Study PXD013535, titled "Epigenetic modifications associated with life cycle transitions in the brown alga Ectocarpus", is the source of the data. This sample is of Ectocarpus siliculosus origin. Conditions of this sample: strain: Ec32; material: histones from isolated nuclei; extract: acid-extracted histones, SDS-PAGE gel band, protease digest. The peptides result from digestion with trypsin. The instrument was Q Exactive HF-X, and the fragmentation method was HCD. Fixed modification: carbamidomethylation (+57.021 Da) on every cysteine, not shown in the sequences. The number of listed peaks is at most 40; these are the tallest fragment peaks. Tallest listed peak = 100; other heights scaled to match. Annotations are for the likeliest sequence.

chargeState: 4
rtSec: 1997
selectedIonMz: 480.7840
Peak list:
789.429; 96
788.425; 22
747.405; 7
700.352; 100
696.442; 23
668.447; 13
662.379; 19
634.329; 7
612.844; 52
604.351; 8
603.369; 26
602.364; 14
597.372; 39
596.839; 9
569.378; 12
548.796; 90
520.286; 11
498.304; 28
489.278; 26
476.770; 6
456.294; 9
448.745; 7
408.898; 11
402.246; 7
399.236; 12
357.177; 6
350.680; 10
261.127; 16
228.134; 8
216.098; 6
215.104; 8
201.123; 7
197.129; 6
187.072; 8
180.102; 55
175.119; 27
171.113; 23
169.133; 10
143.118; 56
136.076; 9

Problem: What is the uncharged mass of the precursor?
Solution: Mass (neutral) 1919.107 Da, computed as (m/z − 1.00728) × 4.

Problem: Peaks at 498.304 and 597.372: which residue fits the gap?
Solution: That is a gap of 99.068, so it matches valine (V) (residue mass 99.068).

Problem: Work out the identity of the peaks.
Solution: 175.119 [y1]; 456.294 [y4]; 476.770 [y9^2+]; 520.286 [y10^2+]; 548.796 [y11^2+]; 612.844 [y12^2+]; 408.898 [y12^3+]; 662.379 [y13^2+]; 399.236 [b3]; 498.304 [b4]; 597.372 [b5]; 696.442 [b6]; 569.378 [a5]; 668.447 [a6]

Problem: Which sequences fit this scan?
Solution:
1. RLEVVVKGSGPGREPAIR (high)
Further peaks fit a co-eluting peptide: AVGEISGAVR [z=2] - 171.113 [b2]; 228.134 [b3]; 357.177 [b4]; 402.246 [y4]; 489.278 [y5]; 602.364 [y6]; 788.425 [y8]